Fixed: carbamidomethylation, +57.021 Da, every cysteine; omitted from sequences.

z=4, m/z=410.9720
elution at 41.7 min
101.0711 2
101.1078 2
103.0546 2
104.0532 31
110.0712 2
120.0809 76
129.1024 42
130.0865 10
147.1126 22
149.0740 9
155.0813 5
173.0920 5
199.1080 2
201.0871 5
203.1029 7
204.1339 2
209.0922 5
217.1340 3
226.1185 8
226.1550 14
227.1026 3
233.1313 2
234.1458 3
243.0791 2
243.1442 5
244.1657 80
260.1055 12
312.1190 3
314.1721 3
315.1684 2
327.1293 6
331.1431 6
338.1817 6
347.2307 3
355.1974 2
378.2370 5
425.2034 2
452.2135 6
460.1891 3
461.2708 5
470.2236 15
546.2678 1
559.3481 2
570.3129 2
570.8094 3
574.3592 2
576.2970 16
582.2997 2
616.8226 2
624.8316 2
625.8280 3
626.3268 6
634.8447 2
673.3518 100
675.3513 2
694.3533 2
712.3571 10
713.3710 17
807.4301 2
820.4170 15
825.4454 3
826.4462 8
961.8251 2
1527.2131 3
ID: MQAELLNKPEKDPK [90%]
Mods: none
Formula: C71H121N19O23S
Intensity explained: 39%
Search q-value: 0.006
What each peak is: y1 (147.1126), y2 (244.1657), b2 (260.1055), b3 (331.1431), b4 (460.1891), y1-H2O (129.1024), y1-NH3 (130.0865), y2-H2O (226.1550), b2-NH3 (243.0791), internal AEL (314.1721), internal KPE (355.1974), internal PEKD (470.2236), immonium Q (101.0711), immonium K (101.1078), immonium M (104.0532)
Another precursor seems to contribute: FPDNLSK (2+), giving y2 (234.1458), y3 (347.2307), y4 (461.2708), y5 (576.2970), y6 (673.3518)

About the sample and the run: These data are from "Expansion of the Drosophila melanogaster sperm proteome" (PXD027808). Sample organism: Drosophila melanogaster. The sample: strain: w1118; material: sperm from seminal vesicles; time: 7 days old; medium: cornmeal medium. Cleaved with trypsin. For these measurements the instrument was Q Exactive.